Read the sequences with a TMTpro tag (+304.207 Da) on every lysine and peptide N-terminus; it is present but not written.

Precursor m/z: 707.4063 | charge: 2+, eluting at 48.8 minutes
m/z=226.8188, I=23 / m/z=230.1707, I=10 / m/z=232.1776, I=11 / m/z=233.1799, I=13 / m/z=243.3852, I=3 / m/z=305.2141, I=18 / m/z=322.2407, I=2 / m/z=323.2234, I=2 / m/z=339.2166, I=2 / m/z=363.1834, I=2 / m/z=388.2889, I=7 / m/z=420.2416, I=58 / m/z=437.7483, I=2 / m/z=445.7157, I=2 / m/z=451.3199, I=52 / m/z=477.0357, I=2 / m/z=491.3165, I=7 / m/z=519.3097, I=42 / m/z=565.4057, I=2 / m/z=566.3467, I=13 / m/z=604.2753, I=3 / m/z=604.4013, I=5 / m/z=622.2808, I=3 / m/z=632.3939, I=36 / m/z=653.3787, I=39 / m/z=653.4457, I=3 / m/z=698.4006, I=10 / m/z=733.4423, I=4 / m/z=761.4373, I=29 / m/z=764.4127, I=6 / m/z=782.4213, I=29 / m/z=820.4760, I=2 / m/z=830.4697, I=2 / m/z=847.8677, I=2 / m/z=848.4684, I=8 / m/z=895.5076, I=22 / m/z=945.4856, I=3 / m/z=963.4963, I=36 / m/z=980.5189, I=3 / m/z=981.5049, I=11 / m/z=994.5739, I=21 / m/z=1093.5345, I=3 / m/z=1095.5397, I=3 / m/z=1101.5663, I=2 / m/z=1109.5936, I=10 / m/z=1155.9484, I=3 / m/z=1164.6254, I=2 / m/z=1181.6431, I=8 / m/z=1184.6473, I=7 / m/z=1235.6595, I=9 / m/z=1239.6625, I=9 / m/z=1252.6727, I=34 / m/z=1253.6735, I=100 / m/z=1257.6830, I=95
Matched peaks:
m/z 451.3199: y1+
m/z 566.3467: y2+
m/z 653.3787: y3+
m/z 782.4213: y4+
m/z 895.5076: y5+
m/z 994.5739: y6+
m/z 420.2416: b1+
m/z 519.3097: b2+
m/z 632.3939: b3+
m/z 761.4373: b4+
m/z 848.4684: b5+
m/z 963.4963: b6+
m/z 764.4127: y4-H2O+
m/z 945.4856: b6-H2O+
m/z 491.3165: a2+
m/z 604.4013: a3+
m/z 733.4423: a4+
m/z 820.4760: a5+
m/z 698.4006: precursor-H2O++
m/z 305.2141: intact tag
Sequence: DVIESDK
Confidence: 99%
Calculated mass: 1412.8008 Da
Matched intensity: 53%
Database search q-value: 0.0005
Order taken from the database: none

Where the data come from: Digestion protease: trypsin. The mass spectrometer used for acquisition was Orbitrap Fusion Lumos.